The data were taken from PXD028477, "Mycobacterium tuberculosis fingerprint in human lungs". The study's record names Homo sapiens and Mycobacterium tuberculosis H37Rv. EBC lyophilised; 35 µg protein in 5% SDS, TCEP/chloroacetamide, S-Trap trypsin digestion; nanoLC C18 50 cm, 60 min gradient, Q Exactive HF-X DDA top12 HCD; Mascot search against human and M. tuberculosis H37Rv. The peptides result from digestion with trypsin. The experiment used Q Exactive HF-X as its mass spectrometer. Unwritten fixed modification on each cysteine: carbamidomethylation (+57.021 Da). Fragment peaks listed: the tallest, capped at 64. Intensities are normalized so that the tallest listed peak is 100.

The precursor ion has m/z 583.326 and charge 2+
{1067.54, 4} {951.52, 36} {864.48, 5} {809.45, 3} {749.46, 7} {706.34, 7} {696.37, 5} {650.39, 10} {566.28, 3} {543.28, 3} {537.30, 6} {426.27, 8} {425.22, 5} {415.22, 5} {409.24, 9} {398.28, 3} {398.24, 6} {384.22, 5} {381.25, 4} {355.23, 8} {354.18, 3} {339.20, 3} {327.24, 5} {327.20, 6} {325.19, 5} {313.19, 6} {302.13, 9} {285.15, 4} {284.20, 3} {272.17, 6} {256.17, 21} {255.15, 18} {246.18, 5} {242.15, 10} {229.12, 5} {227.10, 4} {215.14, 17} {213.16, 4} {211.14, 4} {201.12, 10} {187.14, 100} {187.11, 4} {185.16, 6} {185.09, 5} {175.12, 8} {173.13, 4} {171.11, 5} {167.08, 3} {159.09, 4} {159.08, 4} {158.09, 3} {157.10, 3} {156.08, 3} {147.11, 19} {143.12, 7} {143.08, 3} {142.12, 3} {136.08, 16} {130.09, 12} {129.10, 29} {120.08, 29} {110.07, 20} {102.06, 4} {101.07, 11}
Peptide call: TLSDVLQYVK
Match confidence: 99%
Elemental formula: C53H88N12O17; Calculated mass: 1164.6390 Da; Matched intensity: 55%; Bonds covered: 8 of 9; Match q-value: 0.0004; Protein: Isoform 2 of Mannan-binding lectin serine protease 1 (MASP1, P48740-2); Location: 612-621; Protein's organism: Homo sapiens; Precursor neutral mass: 1164.637 Da; Order taken from the database: T1-L2
Fragment ions:
{1067.54, 4}(unassigned) {951.52, 36}(y8) {864.48, 5}(y7) {809.45, 3}(unassigned) {749.46, 7}(y6) {706.34, 7}(unassigned) {696.37, 5}(unassigned) {650.39, 10}(y5) {566.28, 3}(unassigned) {543.28, 3}(unassigned) {537.30, 6}(y4) {426.27, 8}(unassigned) {425.22, 5}(unassigned) {415.22, 5}(int(LSDV)) {409.24, 9}(y3) {398.28, 3}(unassigned) {398.24, 6}(unassigned) {384.22, 5}(unassigned) {381.25, 4}(unassigned) {355.23, 8}(unassigned) {354.18, 3}(unassigned) {339.20, 3}(unassigned) {327.24, 5}(unassigned) {327.20, 6}(unassigned) {325.19, 5}(unassigned) {313.19, 6}(unassigned) {302.13, 9}(int(SDV)) {285.15, 4}(unassigned) {284.20, 3}(unassigned) {272.17, 6}(unassigned) {256.17, 21}(unassigned) {255.15, 18}(unassigned) {246.18, 5}(y2) {242.15, 10}(int(LQ)) {229.12, 5}(unassigned) {227.10, 4}(unassigned) {215.14, 17}(b2) {213.16, 4}(int(VL)) {211.14, 4}(unassigned) {201.12, 10}(int(LS)) {187.14, 100}(a2) {187.11, 4}(unassigned) {185.16, 6}(int(VL-CO)) {185.09, 5}(unassigned) {175.12, 8}(unassigned) {173.13, 4}(int(LS-CO)) {171.11, 5}(unassigned) {167.08, 3}(unassigned) {159.09, 4}(unassigned) {159.08, 4}(unassigned) {158.09, 3}(unassigned) {157.10, 3}(unassigned) {156.08, 3}(unassigned) {147.11, 19}(y1) {143.12, 7}(unassigned) {143.08, 3}(unassigned) {142.12, 3}(unassigned) {136.08, 16}(Imm-Y) {130.09, 12}(y1-NH3) {129.10, 29}(y1-H2O) {120.08, 29}(unassigned) {110.07, 20}(unassigned) {102.06, 4}(unassigned) {101.07, 11}(Imm-Q)